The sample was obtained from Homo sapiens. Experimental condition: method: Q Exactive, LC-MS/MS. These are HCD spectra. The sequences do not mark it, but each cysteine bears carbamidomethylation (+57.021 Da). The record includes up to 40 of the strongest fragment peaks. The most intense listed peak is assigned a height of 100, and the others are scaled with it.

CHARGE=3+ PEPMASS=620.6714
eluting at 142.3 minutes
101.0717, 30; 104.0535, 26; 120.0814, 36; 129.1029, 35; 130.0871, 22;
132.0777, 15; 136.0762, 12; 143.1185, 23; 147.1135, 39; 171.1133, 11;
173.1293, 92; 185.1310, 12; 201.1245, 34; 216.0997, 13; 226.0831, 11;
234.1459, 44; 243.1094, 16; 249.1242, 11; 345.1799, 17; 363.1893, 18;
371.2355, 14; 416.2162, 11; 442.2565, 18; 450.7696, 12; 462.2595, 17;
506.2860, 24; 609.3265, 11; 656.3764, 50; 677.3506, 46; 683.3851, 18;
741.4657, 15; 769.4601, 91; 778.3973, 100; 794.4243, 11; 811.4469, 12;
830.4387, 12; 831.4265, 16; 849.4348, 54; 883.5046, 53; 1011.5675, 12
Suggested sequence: SILRDALNQATSQVESK, probability 99%
Mods: none; Molecular formula: C77H134N24O29; Calculated mass: 1858.9749 Da; Error: +9.4 ppm; Intensity explained: 80%; Backbone bonds with an ion: 11 of 16; Protein match: Ribosome-binding protein 1 (RRBP1, Q9P2E9); Residues: 803-819; Species: Homo sapiens
Identified fragments:
- 147.1135: y1
- 234.1459: y2
- 363.1893: y3
- 462.2595: y4
- 677.3506: y6
- 778.3973: y7
- 849.4348: y8
- 830.4387: y15^2
- 201.1245: b2
- 656.3764: b6
- 769.4601: b7
- 883.5046: b8
- 442.2565: b8^2
- 1011.5675: b9
- 506.2860: b9^2
- 129.1029: y1-18
- 130.0871: y1-17
- 345.1799: y3-18
- 831.4265: y8-18
- 416.2162: y8-18^2
- 173.1293: a2
- 741.4657: a7
- 185.1310: int(AL)
- 216.0997: int(SQ)
- 243.1094: int(NQ)
- 101.0717: Q immonium